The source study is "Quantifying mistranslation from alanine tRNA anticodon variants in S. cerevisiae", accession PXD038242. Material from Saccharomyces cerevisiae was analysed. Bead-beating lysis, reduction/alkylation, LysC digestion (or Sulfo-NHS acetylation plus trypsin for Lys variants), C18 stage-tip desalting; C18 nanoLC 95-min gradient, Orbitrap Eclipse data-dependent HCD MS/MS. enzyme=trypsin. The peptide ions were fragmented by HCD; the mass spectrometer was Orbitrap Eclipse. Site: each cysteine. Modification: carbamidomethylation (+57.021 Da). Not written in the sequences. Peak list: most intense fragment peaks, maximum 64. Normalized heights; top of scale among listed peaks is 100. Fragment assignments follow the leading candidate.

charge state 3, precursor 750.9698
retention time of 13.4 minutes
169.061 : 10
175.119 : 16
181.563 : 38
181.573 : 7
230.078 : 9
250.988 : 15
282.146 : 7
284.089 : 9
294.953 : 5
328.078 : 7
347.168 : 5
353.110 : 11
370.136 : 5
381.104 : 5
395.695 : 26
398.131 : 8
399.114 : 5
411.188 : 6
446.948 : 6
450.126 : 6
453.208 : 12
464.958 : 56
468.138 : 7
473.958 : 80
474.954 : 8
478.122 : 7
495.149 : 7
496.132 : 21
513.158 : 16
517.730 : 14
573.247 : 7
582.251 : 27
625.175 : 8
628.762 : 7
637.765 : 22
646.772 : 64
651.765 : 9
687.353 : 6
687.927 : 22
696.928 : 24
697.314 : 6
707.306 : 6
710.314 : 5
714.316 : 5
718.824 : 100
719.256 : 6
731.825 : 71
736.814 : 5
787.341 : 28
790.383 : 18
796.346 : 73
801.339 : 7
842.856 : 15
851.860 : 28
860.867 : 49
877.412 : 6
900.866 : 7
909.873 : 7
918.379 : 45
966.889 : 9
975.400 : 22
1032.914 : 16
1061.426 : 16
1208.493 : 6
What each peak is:
| m/z | ion |
|---|---|
| 175.12 | y1 |
| 790.38 | y6 |
| 395.70 | y6^2+ |
| 453.21 | y7^2+ |
| 517.73 | y8^2+ |
| 582.25 | y9^2+ |
| 646.77 | y10^2+ |
| 731.83 | y11^2+ |
| 796.35 | y12^2+ |
| 860.87 | y13^2+ |
| 918.38 | y14^2+ |
| 975.40 | y15^2+ |
| 1032.91 | y16^2+ |
| 1061.43 | y17^2+ |
| 573.25 | y9-18^2+ |
| 637.77 | y10-18^2+ |
| 787.34 | y12-18^2+ |
| 851.86 | y13-18^2+ |
| 909.87 | y14-17^2+ |
| 966.89 | y15-17^2+ |
| 169.06 | b2-18 |
| 284.09 | b3-18 |
| 398.13 | b4-18 |
| 399.11 | b4-17 |
| 513.16 | b5-18 |
| 230.08 | DN internal |
Top hit: EGDNDEEK[Acetyl]EEEDSEENRR 99%
Modifications: acetylation on K8; Elemental formula: C85H131N27O45; Error: +3.7 ppm; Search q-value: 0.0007; From protein: Myosin tail region-interacting protein MTI1 (BBC1, P47068)